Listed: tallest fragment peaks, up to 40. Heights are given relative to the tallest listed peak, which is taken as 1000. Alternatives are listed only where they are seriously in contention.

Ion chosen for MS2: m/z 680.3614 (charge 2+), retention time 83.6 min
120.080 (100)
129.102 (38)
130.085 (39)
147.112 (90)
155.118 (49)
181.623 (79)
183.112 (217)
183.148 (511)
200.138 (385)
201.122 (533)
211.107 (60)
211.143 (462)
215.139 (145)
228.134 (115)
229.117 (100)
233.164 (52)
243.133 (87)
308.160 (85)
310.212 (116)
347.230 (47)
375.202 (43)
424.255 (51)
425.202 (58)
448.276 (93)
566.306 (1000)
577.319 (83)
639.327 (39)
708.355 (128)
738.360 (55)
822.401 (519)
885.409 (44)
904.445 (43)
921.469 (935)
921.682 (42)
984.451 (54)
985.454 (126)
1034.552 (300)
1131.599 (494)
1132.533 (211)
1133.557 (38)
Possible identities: {"EVPLVNMETSLK": "almost certain, 99%"}
Monoisotopic mass: 1358.7116 Da; Error: -2.4 ppm; Share of listed intensity explained: 75%; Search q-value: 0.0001; Protein: Coatomer subunit gamma (At4g34450, Q0WW26); Residues: 561-572; Protein's organism: Arabidopsis thaliana; Neutral mass: 1358.708 Da; Cleavage: one end was not made by the enzyme; Residues the ladder does not order: E1-V2, S10-L11
Fragment ions: 129.102 -> y1-H2O, 130.085 -> y1-NH3, 147.112 -> y1, 183.148 -> PL-CO internal, 201.122 -> a2, 211.107 -> b2-H2O, 211.143 -> PL internal, 229.117 -> b2, 308.160 -> b3-H2O, 310.212 -> VPL internal, 347.230 -> y3, 424.255 -> PLVN internal, 448.276 -> y4, 566.306 -> y10^2, 577.319 -> y5, 708.355 -> y6, 822.401 -> y7, 904.445 -> y8-NH3, 921.469 -> y8, 1034.552 -> y9, 1131.599 -> y10

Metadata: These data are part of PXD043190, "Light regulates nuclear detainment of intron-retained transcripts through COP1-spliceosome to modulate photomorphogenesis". The material is from Arabidopsis thaliana. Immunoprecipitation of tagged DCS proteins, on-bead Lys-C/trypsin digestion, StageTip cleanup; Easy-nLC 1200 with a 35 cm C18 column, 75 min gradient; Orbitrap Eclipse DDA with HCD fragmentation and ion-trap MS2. Conditions of this sample: genotype: DCS1 overexpression (YFP tag); treatment: immunoprecipitation bait DCS1 (YFP tag). Protein digestion was performed with trypsin. The method of fragmentation was HCD.